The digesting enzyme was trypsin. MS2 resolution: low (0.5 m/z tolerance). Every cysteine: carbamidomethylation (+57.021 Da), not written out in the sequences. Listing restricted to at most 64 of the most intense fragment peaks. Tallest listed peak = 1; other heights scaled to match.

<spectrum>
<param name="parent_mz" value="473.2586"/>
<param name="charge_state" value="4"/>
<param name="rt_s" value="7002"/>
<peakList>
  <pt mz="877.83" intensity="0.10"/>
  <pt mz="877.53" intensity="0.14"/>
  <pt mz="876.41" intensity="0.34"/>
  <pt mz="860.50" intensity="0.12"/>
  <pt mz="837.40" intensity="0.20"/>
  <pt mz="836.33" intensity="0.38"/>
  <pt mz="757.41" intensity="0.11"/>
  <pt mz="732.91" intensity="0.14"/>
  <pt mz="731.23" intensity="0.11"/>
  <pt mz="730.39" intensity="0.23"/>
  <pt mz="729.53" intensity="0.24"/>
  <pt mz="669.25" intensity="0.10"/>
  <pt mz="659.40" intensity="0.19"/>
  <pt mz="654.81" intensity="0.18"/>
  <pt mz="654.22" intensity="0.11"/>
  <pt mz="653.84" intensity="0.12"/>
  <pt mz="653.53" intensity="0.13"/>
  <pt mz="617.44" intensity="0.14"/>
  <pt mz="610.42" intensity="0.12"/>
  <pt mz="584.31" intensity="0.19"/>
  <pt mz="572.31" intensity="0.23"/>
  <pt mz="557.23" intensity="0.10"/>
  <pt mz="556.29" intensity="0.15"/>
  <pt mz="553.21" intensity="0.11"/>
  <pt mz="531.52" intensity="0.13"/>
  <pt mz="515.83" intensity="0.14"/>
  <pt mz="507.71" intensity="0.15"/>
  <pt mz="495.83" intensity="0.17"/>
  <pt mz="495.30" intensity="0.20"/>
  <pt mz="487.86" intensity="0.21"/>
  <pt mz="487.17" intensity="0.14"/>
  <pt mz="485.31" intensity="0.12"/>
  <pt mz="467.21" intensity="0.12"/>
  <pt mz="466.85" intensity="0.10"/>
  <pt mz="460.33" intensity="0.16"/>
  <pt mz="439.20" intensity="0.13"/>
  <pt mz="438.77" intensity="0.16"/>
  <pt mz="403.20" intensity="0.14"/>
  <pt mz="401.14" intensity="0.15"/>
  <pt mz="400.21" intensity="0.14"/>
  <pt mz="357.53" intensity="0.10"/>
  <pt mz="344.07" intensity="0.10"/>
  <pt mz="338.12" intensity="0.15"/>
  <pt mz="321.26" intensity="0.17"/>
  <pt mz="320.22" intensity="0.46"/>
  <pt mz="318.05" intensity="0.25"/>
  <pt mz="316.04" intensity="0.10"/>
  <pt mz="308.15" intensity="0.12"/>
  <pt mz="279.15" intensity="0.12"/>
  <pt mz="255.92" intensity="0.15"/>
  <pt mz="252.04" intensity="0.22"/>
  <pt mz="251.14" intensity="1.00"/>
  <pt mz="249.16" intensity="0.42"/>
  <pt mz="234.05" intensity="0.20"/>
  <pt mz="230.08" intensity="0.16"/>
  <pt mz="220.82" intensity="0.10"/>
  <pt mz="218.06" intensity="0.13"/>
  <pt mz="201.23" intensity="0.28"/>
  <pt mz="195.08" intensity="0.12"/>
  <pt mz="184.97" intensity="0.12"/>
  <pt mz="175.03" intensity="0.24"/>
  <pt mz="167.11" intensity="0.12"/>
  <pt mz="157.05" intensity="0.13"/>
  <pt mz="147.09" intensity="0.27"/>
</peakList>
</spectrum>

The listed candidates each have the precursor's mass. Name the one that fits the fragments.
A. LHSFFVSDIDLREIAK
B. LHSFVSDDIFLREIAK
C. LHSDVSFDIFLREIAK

Result: B, LHSFVSDDIFLREIAK. Count of matched b and y ions: 11 for A, 16 for B and 13 for C.

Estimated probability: 99%
Explained peaks: 251.14: b2, 320.22: b3-H2O, 876.41: y7, 147.09: y1, 729.53: y6, 495.30: y8^2, 584.31: b5, 460.33: y4, 338.12: b3, 507.71: b9^2, 556.29: a5, 877.53: y7 M+1, 218.06: y2, 610.42: y10^2, 485.31: b4, 467.21: b4-H2O, 653.84: y11^2